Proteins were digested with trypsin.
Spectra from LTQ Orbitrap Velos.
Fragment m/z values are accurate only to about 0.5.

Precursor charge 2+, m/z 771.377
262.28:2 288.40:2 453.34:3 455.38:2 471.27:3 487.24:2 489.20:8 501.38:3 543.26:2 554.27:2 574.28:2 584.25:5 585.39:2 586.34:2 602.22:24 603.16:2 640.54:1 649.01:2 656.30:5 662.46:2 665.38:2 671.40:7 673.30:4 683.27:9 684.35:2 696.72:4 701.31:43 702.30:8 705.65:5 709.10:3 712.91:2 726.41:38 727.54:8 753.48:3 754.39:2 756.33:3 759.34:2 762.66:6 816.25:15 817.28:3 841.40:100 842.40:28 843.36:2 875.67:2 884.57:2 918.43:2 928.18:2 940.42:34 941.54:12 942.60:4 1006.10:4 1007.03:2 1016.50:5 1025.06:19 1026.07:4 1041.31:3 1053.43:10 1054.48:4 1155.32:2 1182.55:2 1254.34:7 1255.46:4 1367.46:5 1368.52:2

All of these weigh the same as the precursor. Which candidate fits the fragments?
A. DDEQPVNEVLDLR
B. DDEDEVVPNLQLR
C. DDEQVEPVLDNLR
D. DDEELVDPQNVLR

Answer: D

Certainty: 99%
Annotation: 501.38 y4, 726.41 y6, 841.40 y7, 940.42 y8, 1053.43 y9, 656.30 y11++, 489.20 b4, 602.22 b5, 701.31 b6, 816.25 b7, 1041.31 b9, 1254.34 b11, 1367.46 b12, 584.25 b5-H2O, 683.27 b6-H2O, 574.28 a5, 673.30 a6, 585.39 b5-H2O isotope, 603.16 b5 isotope, 684.35 b6-H2O isotope, 702.30 b6 isotope, 727.54 y6 isotope, 817.28 b7 isotope, 842.40 y7 isotope, 941.54 y8 isotope, 1054.48 y9 isotope, 1255.46 b11 isotope, 1368.52 b12 isotope